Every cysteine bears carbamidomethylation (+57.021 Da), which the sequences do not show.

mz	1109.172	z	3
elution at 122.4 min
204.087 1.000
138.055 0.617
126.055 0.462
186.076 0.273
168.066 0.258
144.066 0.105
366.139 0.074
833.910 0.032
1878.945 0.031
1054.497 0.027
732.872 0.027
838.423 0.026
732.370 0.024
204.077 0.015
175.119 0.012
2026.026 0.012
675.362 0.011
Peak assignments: -
Top hit: no confident match

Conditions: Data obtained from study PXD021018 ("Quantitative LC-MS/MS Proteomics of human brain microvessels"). Derived from Homo sapiens. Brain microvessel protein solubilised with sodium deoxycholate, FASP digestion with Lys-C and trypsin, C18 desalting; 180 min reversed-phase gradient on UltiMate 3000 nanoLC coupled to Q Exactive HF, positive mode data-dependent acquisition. Conditions of this sample: material: brain microvessels; extract: tryptic peptides (FASP). Cleaved with trypsin. The spectra come from Q Exactive HF, and fragmentation was by HCD.